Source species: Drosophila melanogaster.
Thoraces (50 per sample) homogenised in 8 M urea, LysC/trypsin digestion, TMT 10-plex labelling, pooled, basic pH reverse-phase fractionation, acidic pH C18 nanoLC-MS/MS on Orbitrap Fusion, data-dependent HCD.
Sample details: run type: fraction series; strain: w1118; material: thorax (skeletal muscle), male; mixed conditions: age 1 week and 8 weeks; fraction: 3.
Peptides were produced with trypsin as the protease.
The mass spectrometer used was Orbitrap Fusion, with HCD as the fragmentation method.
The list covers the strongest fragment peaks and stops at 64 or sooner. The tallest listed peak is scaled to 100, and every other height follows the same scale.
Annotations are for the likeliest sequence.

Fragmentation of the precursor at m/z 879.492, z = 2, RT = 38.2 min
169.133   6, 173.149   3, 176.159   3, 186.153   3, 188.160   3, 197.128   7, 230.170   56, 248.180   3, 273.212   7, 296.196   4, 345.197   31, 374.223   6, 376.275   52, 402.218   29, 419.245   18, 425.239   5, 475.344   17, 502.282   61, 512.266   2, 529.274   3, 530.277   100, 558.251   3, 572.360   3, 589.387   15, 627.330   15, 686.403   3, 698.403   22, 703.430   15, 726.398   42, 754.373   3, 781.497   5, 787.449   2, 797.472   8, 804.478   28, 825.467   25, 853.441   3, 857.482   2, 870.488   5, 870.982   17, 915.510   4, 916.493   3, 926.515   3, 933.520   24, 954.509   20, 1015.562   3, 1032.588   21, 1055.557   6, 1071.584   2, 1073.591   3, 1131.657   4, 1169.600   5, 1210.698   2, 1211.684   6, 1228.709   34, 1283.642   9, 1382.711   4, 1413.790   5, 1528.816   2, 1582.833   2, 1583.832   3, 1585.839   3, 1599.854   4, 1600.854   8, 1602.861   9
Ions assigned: 530.277: b3 | 502.282: a3 | 230.170: tag ion | 376.275: y1 | 726.398: b5 | 1228.709: y9 | 345.197: b1 | 402.218: b2 | 804.478: y5 | 825.467: b6 | 933.520: y6 | 698.403: a5 | 1032.588: y7 | 954.509: b7 | 475.344: y2 | 870.982: parent-NH3++ | 589.387: y3 | 703.430: y4 | 627.330: b4 | 1283.642: b10 | 797.472: a6 | 197.128: internal PV | 169.133: internal PV-CO | 1211.684: y9-NH3 | 1055.557: b8 | 374.223: a2 | 870.488: parent-H2O++ | 1169.600: b9 | 425.239: internal PVVE | 1413.790: y11 | 1131.657: y8 | 296.196: internal PVV | 915.510: y6-H2O | 1382.711: b11 | 686.403: y4-NH3 | 926.515: a7 | 916.493: y6-NH3 | 572.360: y3-NH3 | 1015.562: y7-NH3 | 1210.698: y9-H2O | 787.449: y5-NH3 | 512.266: b3-H2O
ID: [TMT6plex]-DGQPVVETNNVK[TMT6plex] 99%
Calculated mass: 1756.9725 Da
Matched intensity: 88%
Cleavages seen: 11 of 11
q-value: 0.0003
Protein's organism: Drosophila melanogaster
Neutral mass: 1756.969 Da